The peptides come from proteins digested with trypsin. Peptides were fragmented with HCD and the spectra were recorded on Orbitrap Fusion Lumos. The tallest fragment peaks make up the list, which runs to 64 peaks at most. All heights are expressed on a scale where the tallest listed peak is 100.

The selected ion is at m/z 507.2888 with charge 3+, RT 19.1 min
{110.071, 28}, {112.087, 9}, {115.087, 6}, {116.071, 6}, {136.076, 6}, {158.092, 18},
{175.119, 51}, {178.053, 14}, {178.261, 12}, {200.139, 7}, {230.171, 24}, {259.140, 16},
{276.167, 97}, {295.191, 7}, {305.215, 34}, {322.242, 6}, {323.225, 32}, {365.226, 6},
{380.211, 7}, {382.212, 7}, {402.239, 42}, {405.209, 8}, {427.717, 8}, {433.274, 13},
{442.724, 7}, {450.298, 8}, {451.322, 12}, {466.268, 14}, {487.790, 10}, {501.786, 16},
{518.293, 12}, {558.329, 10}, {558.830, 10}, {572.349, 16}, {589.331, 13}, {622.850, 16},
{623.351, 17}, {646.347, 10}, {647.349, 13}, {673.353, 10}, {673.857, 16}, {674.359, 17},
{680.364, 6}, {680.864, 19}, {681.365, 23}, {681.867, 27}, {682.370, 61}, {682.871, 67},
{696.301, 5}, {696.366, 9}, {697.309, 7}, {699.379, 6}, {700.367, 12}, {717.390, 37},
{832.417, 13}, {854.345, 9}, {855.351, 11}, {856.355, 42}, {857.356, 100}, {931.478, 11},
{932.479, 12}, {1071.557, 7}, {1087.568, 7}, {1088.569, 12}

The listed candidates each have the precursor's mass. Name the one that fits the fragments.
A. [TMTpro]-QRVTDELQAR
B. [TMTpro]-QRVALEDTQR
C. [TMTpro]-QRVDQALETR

[TMTpro]-QRVDQALETR, option C.

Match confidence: 0.99
What each peak is: y1 175.119 | y2 276.167 | y3 405.209 | y4 518.293 | y5 589.331 | y6 717.390 | y7 832.417 | y8 931.478 | b1 433.274 | b2^2 295.191 | b4^2 402.239 | b5^2 466.268 | b6^2 501.786 | b7^2 558.329 | b8^2 622.850 | y1-17 158.092 | y2-17 259.140 | y6-18 699.379 | y6-17 700.367 | b2-17 572.349 | immonium R-17 112.087 | tag ion 305.215 | b7^2 13C 558.830 | b8^2 13C 623.351 | y8 13C 932.479